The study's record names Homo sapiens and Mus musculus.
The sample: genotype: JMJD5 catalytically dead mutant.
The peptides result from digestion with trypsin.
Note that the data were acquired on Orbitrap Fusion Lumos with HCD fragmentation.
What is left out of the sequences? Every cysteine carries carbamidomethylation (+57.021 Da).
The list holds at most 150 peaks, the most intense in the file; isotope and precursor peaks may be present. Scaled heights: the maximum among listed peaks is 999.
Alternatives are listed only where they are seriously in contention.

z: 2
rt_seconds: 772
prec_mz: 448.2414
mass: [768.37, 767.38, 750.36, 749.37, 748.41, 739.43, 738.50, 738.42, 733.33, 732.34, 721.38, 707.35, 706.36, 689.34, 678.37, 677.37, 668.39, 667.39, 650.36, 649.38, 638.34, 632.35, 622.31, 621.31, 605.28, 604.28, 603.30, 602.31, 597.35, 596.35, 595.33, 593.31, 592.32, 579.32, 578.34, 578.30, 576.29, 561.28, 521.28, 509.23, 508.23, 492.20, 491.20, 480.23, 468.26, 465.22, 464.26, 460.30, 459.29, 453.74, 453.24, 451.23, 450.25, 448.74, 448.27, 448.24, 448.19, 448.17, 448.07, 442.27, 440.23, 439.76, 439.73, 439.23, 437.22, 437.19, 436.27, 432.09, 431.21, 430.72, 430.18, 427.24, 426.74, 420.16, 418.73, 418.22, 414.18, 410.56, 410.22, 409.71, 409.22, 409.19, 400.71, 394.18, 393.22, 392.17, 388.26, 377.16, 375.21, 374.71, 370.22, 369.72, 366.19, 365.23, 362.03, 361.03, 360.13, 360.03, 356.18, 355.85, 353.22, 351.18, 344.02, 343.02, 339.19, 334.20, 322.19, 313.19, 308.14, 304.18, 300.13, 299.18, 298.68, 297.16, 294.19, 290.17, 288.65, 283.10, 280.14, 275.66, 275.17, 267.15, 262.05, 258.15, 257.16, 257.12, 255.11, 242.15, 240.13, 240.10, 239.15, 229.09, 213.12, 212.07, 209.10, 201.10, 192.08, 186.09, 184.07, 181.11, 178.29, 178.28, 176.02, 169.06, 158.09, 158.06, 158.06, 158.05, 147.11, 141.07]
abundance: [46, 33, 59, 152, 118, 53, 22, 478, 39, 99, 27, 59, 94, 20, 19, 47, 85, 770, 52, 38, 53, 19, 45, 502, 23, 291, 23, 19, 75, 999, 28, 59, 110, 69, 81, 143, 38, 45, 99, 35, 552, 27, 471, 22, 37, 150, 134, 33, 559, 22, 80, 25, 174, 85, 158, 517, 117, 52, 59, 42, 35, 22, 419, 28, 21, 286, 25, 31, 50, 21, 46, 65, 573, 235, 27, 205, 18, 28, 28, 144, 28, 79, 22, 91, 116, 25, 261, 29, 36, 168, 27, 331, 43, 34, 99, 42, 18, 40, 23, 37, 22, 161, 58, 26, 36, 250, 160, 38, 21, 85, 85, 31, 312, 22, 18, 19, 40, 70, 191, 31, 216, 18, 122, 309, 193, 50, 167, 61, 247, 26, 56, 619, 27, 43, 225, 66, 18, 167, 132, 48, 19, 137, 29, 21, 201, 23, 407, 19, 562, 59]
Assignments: 147.11: y1; 158.06: b1; 181.11: AH-28 internal; 201.10: a2; 209.10: AH internal; 212.07: b2-17; 229.09: b2; 242.15: IQ internal; 257.16: y2-18; 258.15: y2-17; 275.17: y2; 280.14: AAH internal; 283.10: b3-17; 290.17: y5-17^2; 298.68: y5^2; 299.18: y5^2 13C; 300.13: b3; 313.19: AIQ internal; 322.19: HAI internal; 334.20: y6^2; 351.18: AAHA internal; 369.72: y7^2; 370.22: y7^2 13C; 388.26: y3; 393.22: AHAI internal; 409.19: a4; 420.16: b4-17; 437.19: b4; 439.23: prec-18^2; 439.73: prec-17^2; 440.23: prec-17^2 13C; 442.27: y4-17; 448.24: prec^2; 448.74: prec^2 13C; 450.25: HAIQ internal; 459.29: y4; 460.30: y4 13C; 480.23: a5; 491.20: b5-17; 492.20: b5-17 13C; 508.23: b5; 509.23: b5 13C; 579.32: y5-17; 593.31: a6; 596.35: y5; 597.35: y5 13C; 603.30: b6-18; 604.28: b6-17; 605.28: b6-17 13C; 621.31: b6; 622.31: b6 13C; 650.36: y6-17; 667.39: y6; 668.39: y6 13C; 721.38: a7; 732.34: b7-17; 738.42: y7; 739.43: y7 13C; 749.37: b7
Putative peptide: [Carbamyl]-NAAHAIQK (0.85)
Modifications: carbamylation on the N-terminus; Molecular formula: C37H62N14O12; Theoretical neutral mass: 894.4672 Da; Matched intensity: 67%; Cleavages seen: 7 of 7; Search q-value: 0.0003; Observed mass: 894.468 Da